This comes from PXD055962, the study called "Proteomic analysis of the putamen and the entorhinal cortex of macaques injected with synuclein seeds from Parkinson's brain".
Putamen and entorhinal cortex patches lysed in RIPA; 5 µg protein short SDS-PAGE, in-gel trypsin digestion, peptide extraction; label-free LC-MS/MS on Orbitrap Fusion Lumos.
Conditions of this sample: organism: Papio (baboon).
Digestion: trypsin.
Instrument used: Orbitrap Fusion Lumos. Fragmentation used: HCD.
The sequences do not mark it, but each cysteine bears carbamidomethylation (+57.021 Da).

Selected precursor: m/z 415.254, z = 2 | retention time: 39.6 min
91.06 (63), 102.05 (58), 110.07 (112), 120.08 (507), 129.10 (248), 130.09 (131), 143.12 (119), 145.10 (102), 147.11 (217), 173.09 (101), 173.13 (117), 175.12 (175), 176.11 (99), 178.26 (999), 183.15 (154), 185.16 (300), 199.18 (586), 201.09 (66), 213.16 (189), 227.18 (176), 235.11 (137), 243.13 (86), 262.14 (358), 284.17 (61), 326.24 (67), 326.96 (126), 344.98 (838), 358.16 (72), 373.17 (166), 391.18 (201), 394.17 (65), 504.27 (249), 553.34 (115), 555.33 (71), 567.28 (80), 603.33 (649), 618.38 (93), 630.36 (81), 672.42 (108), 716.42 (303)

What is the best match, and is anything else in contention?
ILVLEDK
Confidence: very high, 99%
Alternatives: none in contention

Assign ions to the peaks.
[(603.33, "y5"), (199.18, "a2"), (262.14, "y2"), (716.42, "y6"), (504.27, "y4"), (129.10, "y1-H2O"), (147.11, "y1"), (391.18, "y3"), (227.18, "b2"), (373.17, "y3-H2O"), (130.09, "y1-NH3"), (358.16, "internal LED"), (326.24, "b3"), (102.05, "imm E")]